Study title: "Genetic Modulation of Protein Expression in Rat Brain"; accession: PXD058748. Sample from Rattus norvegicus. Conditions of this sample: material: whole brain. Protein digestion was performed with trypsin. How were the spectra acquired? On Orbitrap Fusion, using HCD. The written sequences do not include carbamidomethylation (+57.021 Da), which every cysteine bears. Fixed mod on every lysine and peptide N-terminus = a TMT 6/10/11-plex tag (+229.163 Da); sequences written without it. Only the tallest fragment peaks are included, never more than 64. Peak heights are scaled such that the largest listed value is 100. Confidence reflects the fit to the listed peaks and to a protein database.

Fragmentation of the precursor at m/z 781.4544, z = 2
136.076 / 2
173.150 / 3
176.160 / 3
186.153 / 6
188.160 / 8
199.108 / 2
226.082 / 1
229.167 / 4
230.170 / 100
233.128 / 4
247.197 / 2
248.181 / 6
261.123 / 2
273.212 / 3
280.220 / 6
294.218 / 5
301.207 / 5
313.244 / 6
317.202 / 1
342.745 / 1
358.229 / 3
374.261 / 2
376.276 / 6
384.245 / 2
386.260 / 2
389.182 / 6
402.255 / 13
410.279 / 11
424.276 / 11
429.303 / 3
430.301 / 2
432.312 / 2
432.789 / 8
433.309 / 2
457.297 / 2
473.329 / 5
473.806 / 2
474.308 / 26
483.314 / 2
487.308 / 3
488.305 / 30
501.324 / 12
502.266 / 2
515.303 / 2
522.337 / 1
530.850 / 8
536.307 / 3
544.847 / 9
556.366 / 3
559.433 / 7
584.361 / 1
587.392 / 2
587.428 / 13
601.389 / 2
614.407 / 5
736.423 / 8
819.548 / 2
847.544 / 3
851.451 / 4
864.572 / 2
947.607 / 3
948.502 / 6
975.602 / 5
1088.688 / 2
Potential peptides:
- ATVIPDSLCK: near certain, 99%
Chemical formula: C63[13C]8H122N14[15N]2O20S
Calculated mass: 1560.8951 Da
Error: -0.6 ppm
Cleavages seen: 8 of 9
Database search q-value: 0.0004
Observed mass: 1560.894 Da
Peak annotations: 376.276 y1, 536.307 y2, 736.423 y4, 851.451 y5, 948.502 y6, 301.207 b1, 402.255 b2, 501.324 b3, 614.407 b4, 384.245 b2-H2O, 483.314 b3-H2O, 273.212 a1, 374.261 a2, 473.329 a3, 230.170 cleaved tag